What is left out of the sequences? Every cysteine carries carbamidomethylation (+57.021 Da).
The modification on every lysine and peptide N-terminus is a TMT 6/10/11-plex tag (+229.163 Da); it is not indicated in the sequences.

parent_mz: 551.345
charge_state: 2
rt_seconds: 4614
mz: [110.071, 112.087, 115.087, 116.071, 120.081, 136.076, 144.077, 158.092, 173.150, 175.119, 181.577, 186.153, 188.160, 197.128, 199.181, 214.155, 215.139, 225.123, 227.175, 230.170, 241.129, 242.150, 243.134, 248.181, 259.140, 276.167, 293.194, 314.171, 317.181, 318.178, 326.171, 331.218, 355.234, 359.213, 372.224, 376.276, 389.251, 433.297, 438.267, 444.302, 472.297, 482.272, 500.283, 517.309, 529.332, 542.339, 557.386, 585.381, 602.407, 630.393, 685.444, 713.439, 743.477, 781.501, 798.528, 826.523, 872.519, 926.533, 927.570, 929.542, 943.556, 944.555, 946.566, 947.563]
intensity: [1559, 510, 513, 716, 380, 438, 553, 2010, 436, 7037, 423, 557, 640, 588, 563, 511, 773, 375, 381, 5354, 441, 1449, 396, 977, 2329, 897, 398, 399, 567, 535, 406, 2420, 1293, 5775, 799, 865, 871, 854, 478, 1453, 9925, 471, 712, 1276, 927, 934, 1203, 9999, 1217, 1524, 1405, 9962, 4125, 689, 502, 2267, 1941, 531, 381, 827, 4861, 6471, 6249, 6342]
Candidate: EILQITR
Chance of being right: 75%
Next best: ELIQLTR (10%); EILQLTR (10%)
Precursor neutral mass: 1100.675 Da
Matched peaks for the first candidate:
175.12: y1
276.17: y2
389.25: y3
517.31: y4
630.39: y5
743.48: y6
359.21: b1
472.30: b2
585.38: b3
713.44: b4
826.52: b5
927.57: b6
158.09: y1-NH3
259.14: y2-NH3
372.22: y3-NH3
500.28: y4-NH3
331.22: a1
444.30: a2
557.39: a3
685.44: a4
798.53: a5
542.34: precursor-H2O 2+
197.13: internal IT-H2O
199.18: internal IL-CO
214.16: internal LQ-CO
215.14: internal IT
227.18: internal IL
242.15: internal LQ
355.23: internal ILQ
112.09: imm R-NH3
230.17: cleaved tag

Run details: The sample derives from Mus musculus. Experimental condition: strain: C57BL/6J background; material: hippocampus; time: postnatal day 20; extract: total proteome (phospho-enrichment flow-through), high-pH reversed-phase fraction; tmt mix: 5 control and 5 Ndr1/2 double knockout hippocampi; fraction: high-pH fraction 4. Proteins were digested with trypsin. Data were collected with HCD fragmentation on Orbitrap Eclipse.